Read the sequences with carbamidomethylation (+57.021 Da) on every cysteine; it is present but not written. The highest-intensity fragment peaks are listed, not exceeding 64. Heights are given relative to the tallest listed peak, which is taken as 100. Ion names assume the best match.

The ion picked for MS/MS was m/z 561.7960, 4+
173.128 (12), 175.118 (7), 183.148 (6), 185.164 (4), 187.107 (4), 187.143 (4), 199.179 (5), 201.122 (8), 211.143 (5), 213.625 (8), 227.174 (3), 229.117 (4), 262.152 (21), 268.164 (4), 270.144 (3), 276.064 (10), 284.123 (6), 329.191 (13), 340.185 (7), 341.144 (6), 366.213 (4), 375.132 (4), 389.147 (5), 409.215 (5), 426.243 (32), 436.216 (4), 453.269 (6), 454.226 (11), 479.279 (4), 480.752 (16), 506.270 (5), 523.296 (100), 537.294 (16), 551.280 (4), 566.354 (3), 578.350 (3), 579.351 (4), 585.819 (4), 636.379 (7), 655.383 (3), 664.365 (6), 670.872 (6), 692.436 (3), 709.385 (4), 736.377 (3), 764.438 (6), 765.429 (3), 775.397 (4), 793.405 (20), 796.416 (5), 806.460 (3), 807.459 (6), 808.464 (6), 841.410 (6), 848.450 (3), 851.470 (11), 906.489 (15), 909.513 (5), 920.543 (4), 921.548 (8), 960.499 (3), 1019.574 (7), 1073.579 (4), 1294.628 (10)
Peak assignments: 175.118 y1, 329.191 y3, 426.243 y4, 213.625 y4 2+, 523.296 y5, 262.152 y5 2+, 636.379 y6, 764.438 y8, 851.470 y9, 960.499 y18 2+, 268.164 b3, 454.226 b5, 551.280 b6, 664.365 b7, 793.405 b8, 906.489 b9, 1019.574 b10, 1294.628 b12, 409.215 y4-NH3, 506.270 y5-NH3, 436.216 b5-H2O, 775.397 b8-H2O, 183.148 int. PL-CO, 187.107 int. VS, 199.179 int. LL-CO, 211.143 int. PL, 227.174 int. LL, 276.064 int. CN(deam), 284.123 int. PGE, 340.185 int. EPL, 341.144 int. GPGE, 375.132 int. CN(deam)V, 389.147 int. LCN(deam), 453.269 int. PLEL, 566.354 int. PLELL
Hits:
1. IGPGEPLELLCN(deam)VSGALPPPGR [0.40]
Neutral mass: 2243.155 Da

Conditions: Origin (species): Mus musculus. Sample conditions: genotype: wild type. Protease used: trypsin. MS2 spectra: HCD, acquired on Q Exactive Plus.